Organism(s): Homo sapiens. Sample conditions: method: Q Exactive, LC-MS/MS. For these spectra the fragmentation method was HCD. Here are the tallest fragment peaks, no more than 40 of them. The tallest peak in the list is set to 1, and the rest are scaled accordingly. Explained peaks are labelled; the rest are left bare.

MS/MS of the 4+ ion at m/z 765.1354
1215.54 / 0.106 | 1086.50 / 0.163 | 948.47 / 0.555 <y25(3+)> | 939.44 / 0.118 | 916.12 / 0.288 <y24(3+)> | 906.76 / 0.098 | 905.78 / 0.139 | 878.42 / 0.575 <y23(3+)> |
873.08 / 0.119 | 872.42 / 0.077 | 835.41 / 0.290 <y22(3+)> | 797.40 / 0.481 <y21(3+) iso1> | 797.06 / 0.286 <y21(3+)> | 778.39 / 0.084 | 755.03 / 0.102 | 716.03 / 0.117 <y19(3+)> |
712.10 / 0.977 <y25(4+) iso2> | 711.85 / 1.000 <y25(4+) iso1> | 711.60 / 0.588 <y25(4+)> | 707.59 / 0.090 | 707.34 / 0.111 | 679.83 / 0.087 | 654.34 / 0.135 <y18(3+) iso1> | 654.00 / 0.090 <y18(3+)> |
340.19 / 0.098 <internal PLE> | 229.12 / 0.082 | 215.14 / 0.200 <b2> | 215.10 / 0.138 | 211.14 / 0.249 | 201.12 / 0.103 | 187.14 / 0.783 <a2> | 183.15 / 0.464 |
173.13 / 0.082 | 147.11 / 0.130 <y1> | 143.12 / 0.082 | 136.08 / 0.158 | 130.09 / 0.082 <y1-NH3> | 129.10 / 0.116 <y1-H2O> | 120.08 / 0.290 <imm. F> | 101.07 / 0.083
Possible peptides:
1. TLPLEDGWWGPGTRSAAREDDSIRPFK - good
Mods: none; Theoretical neutral mass: 3056.5104 Da; Species: Homo sapiens; Residues the ladder does not order: T1-L2, G7-W8, G10-F26